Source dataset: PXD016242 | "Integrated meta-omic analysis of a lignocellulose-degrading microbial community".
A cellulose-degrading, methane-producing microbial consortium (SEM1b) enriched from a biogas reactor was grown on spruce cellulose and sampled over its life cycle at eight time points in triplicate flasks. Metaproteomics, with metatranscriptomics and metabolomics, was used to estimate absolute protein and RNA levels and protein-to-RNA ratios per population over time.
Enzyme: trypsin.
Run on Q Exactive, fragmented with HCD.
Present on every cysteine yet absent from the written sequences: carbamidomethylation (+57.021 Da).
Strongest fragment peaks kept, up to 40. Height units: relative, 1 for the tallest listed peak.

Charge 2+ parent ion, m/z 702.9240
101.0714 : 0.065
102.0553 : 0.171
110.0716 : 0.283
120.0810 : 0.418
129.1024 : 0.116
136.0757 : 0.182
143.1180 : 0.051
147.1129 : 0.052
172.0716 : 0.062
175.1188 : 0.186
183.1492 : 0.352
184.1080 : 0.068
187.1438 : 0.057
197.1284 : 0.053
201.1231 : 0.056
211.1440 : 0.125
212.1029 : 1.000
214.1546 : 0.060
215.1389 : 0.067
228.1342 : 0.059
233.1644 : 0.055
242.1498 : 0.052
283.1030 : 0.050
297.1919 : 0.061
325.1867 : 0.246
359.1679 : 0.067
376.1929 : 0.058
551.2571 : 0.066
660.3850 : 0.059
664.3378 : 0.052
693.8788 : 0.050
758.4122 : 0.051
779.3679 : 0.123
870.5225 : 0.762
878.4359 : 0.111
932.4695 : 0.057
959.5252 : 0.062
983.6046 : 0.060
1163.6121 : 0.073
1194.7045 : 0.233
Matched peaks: y1+ +R (175.1188), y6+ (660.3850), y8+ +PI (870.5225), y9+ +I (983.6046), y11+ +PN (1194.7045), b2+ +PI (211.1440), a2+ (183.1492), int GAL (242.1498), int IPN (325.1867)
Call: PIPNIPIMGALIR - 85%
PTMs: none; Molecular formula: C65H113N17O15S; Precursor error: +0.8 ppm; Bonds covered: 5 of 12; Protein's organism: Coprothermobacter proteolyticus; Stretches of unproven order: P1-I2, P3-N4, P6-I7, M8-I12